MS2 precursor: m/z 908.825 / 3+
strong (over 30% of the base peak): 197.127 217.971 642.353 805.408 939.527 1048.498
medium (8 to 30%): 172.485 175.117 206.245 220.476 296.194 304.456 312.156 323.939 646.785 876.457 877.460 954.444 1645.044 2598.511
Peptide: APPGFLGSLVPVVVETLGDAYPELQR [about even]
Peak labels: y1 +R (175.12), y5 (642.35), y6 +Y (805.41), y7 +A (876.46), y9 +GD (1048.50), b10 (939.53), int VP (197.13), int VPV (296.19)

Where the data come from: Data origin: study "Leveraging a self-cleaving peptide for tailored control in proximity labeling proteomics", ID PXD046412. The sample originates from Homo sapiens. Sample details: material: cells; extract: streptavidin pull-down of biotinylated proteins. Protein cleavage by trypsin. Instrument | Q Exactive HF. Charge deconvolution was applied to those fragments whose charge was readable.